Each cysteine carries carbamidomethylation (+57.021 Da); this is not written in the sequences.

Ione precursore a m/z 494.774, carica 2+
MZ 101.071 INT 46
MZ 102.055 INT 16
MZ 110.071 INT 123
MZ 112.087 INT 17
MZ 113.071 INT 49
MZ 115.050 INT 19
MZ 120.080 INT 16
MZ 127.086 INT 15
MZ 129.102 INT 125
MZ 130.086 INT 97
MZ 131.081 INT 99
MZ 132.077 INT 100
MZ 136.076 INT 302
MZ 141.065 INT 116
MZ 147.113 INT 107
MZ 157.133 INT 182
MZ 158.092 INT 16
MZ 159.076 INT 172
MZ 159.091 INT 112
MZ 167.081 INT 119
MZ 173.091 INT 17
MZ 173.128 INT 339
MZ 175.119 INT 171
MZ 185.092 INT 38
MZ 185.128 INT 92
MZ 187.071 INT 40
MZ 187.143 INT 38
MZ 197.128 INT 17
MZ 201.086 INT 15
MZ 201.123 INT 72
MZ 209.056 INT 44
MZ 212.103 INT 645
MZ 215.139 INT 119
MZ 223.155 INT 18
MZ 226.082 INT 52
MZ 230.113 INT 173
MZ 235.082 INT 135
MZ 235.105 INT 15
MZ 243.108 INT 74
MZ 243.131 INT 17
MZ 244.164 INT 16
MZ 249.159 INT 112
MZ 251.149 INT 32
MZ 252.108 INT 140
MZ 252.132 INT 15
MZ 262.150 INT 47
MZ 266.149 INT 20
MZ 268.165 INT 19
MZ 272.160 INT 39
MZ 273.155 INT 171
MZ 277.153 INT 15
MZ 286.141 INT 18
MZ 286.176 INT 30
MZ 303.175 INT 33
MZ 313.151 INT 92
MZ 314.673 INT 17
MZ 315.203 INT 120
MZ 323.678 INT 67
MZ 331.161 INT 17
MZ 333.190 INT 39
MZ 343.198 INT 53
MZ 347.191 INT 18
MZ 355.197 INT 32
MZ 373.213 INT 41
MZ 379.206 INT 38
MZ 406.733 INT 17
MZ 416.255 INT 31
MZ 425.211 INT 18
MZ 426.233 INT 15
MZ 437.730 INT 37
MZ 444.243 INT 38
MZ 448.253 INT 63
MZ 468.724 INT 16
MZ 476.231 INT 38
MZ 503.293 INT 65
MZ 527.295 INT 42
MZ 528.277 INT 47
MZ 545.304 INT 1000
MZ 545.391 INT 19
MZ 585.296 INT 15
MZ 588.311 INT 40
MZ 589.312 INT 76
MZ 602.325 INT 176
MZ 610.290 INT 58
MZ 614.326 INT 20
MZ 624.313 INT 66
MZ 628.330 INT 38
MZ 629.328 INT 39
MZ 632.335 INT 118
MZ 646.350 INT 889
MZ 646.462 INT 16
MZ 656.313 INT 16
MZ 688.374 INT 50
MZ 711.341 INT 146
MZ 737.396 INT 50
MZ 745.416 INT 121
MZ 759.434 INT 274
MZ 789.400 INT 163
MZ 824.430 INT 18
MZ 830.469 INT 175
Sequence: ASAITPSVSR [high, 99%]
Modifications: none
Chemical formula: C41H73N13O15
Matched intensity: 57%
From protein: Keratin, type II cytoskeletal 5 (KRT5, P13647)
Position in protein: 20-29
Protein's organism: Homo sapiens
Measured neutral mass: 987.533 Da
Annotated peaks: imm R-NH3 112.087 | a2+ 131.081 | b2-H2O+ 141.065 | int(AI-CO) 157.133 | y1-NH3+ 158.092 | b2+ 159.076 | int(PS-H2O) 167.081 | y1+ 175.119 | int(PS) 185.092 | int(AI) 185.128 | int(IT-CO) 187.143 | int(IT-H2O) 197.128 | b3-H2O+ 212.103 | int(IT) 215.139 | b3+ 230.113 | y2+ 262.150 | int(AIT-H2O) 268.165 | int(SAI) 272.160 | y5++ 273.155 | int(TPS) 286.141 | int(AIT) 286.176 | y6-H2O++ 314.673 | a4+ 315.203 | y6++ 323.678 | b4+ 343.198 | y8-H2O++ 406.733 | b5-H2O+ 426.233 | b5+ 444.243 | y4+ 448.253 | y5-H2O+ 527.295 | y5-NH3+ 528.277 | y5+ 545.304 | b7+ 628.330 | y6-NH3+ 629.328 | y6+ 646.350 | y7+ 759.434 | y8+ 830.469

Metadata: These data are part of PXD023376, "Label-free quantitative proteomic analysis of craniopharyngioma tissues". Sample source (organism): Homo sapiens. Sample details: material: tumor tissue; clinical group: papillary craniopharyngioma. Peptides were generated by digestion with trypsin. Mass spectrometer: Q Exactive Plus. Fragmentation method: HCD.